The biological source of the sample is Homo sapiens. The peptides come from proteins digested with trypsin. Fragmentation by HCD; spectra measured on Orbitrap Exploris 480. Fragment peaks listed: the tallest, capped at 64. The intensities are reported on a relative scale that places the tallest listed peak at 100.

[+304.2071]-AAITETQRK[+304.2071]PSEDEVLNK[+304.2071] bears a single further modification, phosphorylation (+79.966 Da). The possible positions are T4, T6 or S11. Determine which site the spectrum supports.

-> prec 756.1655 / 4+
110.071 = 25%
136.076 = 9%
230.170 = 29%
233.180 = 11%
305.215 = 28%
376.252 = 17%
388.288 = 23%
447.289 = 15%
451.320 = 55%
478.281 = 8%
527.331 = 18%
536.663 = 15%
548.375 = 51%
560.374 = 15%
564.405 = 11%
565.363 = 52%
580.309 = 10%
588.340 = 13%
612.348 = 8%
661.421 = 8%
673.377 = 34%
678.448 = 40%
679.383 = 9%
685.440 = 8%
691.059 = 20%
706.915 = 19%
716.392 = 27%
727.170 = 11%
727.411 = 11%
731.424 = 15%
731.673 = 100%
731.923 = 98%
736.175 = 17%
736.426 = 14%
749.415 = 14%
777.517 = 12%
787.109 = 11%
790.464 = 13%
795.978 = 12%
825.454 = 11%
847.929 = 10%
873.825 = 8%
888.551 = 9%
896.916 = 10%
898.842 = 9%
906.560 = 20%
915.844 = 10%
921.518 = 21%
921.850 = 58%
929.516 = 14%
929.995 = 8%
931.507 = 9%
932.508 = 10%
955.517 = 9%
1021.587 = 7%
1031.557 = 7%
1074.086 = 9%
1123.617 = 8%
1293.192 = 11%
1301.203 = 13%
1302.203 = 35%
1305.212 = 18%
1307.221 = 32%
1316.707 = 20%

The modification is assigned to S11: [+304.2071]-AAITETQRK[+304.2071]PS[+79.9663]EDEVLNK[+304.2071]. The fragment evidence, b9^3 at 536.663 and b8^2 at 588.340, agrees with S11 but not with T6. A modification at S11 accounts for b9^3 at 536.663, b8^2 at 588.340 and b5 at 790.464, whereas one at T4 does not.

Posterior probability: 95%
Labelled peaks: 731.673 (precursor-H3PO4^4), 731.923 (precursor-H3PO4^4 isotope), 451.320 (y1), 565.363 (y2), 678.448 (y3), 305.215 (cleaved tag), 906.560 (y5), 1316.707 (y9-H3PO4), 376.252 (b1), 560.374 (b3), 536.663 (b9^3), 447.289 (b2), 790.464 (b5), 588.340 (b8^2), 795.978 (b9-NH3^2), 777.517 (y4), 888.551 (y5-H2O), 1074.086 (b14-H3PO4^2), 1123.617 (b15-H3PO4^2), 661.421 (b4), 1021.587 (y6)